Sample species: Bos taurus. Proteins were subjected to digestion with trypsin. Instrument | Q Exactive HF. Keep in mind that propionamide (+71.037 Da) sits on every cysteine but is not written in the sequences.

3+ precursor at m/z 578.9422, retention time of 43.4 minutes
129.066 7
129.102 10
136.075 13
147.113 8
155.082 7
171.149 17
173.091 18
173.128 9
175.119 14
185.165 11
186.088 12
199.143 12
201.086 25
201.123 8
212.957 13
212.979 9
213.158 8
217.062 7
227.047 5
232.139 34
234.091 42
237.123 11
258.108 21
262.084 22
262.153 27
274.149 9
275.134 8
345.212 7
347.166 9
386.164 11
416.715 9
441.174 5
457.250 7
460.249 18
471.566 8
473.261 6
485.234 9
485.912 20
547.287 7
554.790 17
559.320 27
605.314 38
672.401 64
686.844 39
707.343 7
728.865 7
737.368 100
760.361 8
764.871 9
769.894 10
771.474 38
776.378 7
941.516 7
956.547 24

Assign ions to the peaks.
{"y12++": 737.368, "a2": 234.091, "y11++": 686.844, "y10++": 605.314, "y2": 262.153, "b2": 262.084, "y9++": 554.790, "y1": 175.119, "imm(Y)": 136.075, "y4++": 274.149, "y7++": 416.715, "y12-NH3++": 728.865, "y4": 547.287, "y8++": 473.261}

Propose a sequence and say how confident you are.
SCTYTYLLGDRESR
Confidence: 99%
Probable co-eluting peptide: AEGQVLVLDGR, 2+, precursor 578.82. Ions: b2 201.086, y2 232.139, b3 258.108, y3 347.166, b4 386.164, y4 460.249, b5 485.234, y5 559.320, y6 672.401, y7 771.474, y9 956.547